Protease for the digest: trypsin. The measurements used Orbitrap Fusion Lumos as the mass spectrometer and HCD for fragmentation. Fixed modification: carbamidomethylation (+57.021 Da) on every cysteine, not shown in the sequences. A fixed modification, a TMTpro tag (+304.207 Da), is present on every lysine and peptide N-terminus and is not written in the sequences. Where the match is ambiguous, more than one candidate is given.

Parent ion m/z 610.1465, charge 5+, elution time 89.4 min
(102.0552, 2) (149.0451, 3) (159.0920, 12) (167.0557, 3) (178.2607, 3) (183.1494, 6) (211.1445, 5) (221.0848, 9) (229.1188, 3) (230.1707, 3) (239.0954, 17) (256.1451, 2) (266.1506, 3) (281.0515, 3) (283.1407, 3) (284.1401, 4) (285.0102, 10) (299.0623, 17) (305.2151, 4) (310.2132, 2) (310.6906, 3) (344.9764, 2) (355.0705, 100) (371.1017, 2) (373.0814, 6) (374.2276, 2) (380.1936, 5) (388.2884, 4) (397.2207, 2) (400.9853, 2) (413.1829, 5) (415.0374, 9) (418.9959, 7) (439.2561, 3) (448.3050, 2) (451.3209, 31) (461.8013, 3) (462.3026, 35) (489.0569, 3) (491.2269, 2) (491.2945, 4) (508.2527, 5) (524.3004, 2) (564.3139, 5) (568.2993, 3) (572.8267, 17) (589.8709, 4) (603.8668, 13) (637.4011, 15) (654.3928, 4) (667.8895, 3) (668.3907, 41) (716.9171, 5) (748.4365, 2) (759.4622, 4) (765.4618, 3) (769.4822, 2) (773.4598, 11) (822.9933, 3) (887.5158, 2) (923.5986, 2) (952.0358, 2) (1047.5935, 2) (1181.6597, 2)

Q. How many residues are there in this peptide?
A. Number of residues: 17.

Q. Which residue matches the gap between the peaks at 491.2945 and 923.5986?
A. For a gap of 432.3041, the match is lysine (K) with a TMTpro tag, with residue mass 432.3021.

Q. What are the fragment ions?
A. y1 = 451.3209, y2 = 637.4011, y3 = 765.4618, y6 = 1047.5935, y6++ = 524.3004, y7++ = 572.8267, b1 = 491.2945, b2 = 923.5986, b2++ = 462.3026, b4++ = 603.8668, b5++ = 668.3907, b6++ = 716.9171, b7++ = 773.4598, b8++ = 822.9933, b9++ = 887.5158, b10++ = 952.0358, y2-NH3++ = 310.6906, y3-NH3 = 748.4365, y7-NH3++ = 564.3139, internal PL-CO = 183.1494, internal PL = 211.1445, internal VE = 229.1188, internal PW-CO = 256.1451, internal PPA = 266.1506, internal PAN = 283.1407, internal PW = 284.1401, internal PLV = 310.2132, internal PPAN = 380.1936, internal PWE = 413.1829, internal EPLV = 439.2561, internal PPANQ = 508.2527, internal PLVEE = 568.2993, immonium E = 102.0552, immonium W = 159.0920, intact tag = 305.2151

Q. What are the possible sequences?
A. WKPWEPLVEEPPANQWK
Confidence: secure

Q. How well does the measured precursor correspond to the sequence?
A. Expected m/z 610.1452; deviation +2.1 ppm.

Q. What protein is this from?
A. NADH dehydrogenase [ubiquinone] 1 alpha subcomplex subunit 5 (Ndufa5, Q9CPP6), residues 97 to 113.